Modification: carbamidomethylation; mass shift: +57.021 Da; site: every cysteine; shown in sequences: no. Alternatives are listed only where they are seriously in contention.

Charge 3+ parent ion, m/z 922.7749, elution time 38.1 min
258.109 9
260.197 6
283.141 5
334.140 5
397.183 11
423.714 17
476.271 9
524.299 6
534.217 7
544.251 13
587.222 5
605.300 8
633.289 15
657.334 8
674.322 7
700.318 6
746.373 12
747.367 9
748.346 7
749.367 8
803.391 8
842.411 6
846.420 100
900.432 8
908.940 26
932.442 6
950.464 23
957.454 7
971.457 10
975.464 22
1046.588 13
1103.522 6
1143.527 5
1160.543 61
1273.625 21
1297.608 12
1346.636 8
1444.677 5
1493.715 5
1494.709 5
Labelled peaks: {"y2": 260.197, "y4": 476.271, "y7": 749.367, "y8": 846.420, "y8++": 423.714, "y9": 975.464, "y10": 1103.522, "y11": 1160.543, "y12": 1273.625, "y17++": 908.940, "b3": 258.109, "b5": 534.217, "b6": 633.289, "b7": 746.373, "b8": 803.391, "b9": 950.464, "b13": 1346.636, "b14": 1493.715, "y9-H2O": 957.454, "y11-NH3": 1143.527, "y17-NH3++": 900.432, "internal-PAN": 283.141, "internal-EGF": 334.140, "internal-PANN": 397.183, "internal-PANNF": 544.251, "internal-PANNFL": 657.334, "b14 iso1": 1494.709}
ID: AEGFEVLGFPANNFLGQEPGSESEIK (prob. 0.90)
Elemental formula: C124H184N30O42
Theoretical neutral mass: 2765.3184 Da
Mass error: -5.6 ppm
Share of listed intensity explained: 81%
Protein: Glutathione peroxidase (MXAN_7090, Q1CWM0)
Residues: 55-80
Observed mass: 2765.303 Da
Residues whose order the peaks leave open: A1-G3, F4-E5, P10-N13, G20-E22, S23-E24, I25-K26

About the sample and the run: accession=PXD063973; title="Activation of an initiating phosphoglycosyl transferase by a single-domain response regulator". Taxon: Myxococcus xanthus DK 1622. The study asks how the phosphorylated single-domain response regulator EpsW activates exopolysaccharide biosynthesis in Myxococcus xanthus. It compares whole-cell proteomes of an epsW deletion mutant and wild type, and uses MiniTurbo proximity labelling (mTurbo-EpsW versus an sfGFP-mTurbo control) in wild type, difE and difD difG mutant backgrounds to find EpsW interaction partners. Experimental condition: strain: DK1622 background; material: cells. The peptides result from digestion with trypsin. The spectra come from Orbitrap Exploris 480, and fragmentation was by HCD.